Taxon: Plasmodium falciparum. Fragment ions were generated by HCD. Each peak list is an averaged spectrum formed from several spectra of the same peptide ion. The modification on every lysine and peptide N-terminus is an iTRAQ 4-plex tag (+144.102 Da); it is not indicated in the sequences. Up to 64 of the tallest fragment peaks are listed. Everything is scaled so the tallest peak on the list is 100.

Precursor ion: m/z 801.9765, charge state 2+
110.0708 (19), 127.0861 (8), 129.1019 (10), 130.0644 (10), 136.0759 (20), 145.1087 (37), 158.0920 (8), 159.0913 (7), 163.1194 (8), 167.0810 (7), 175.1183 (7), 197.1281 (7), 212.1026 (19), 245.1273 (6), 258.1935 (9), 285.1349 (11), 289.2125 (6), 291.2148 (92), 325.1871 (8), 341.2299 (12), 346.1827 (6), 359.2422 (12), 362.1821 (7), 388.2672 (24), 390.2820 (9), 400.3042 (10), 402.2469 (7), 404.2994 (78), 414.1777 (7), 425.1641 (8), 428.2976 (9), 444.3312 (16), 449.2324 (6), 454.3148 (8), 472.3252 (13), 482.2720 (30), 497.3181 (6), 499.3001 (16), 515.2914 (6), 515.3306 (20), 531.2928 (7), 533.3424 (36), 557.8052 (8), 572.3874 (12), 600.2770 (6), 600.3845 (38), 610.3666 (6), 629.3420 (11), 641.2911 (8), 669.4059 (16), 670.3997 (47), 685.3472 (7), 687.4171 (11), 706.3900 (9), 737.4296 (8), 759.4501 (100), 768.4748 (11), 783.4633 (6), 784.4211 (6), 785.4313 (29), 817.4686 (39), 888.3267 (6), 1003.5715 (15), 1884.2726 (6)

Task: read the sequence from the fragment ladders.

The precursor m/z of 801.9765 at charge 2+ translates to a neutral mass of 1601.938 Da.

Beginning at water plus a proton (19.018), read the y ions from the C-terminus:
y1 291.2148: +272.1970 = K(+144.10)
y2 404.2994: +113.0846 = L/I
y3 533.3424: +129.0430 = E
y4 670.3997: +137.0573 = H
y5 817.4686: +147.0689 = F
y7 1003.5715: +186.1029 = a gap, perhaps S + V
From the final y ion to the whole peptide (MH+): 599.37 = unidentified residues

b ions read from the N-terminal end; the starting point is a proton (1.007):
b1 258.1935: +257.1862 = L/I with the terminal +144.10
b2 359.2422: +101.0487 = T
b3 472.3252: +113.0830 = L/I
b4 600.3845: +128.0593 = Q
b5 687.4171: +87.0326 = S

Given the precursor mass, the b ion at 687.4171 and the y ion at 817.4686 break bonds that are 99.07 apart: V

Result: LTIQSVFHELK, 1601.938 Da (calculated). These steps cannot tell L from I.

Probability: 0.99
Peak labels:
ion	m/z
imm. H	110.0708
tag ion	145.1087
b1	258.1935
FH internal	285.1349
y1	291.2148
b2-H2O	341.2299
b2	359.2422
y2	404.2994
FHE internal	414.1777
a3	444.3312
b3-H2O	454.3148
b3	472.3252
y3-H2O	515.3306
y3	533.3424
y8-NH3++	557.8052
a4	572.3874
b4	600.3845
b5-H2O	669.4059
y4	670.3997
b5	687.4171
b6-H2O	768.4748
y5	817.4686
y7	1003.5715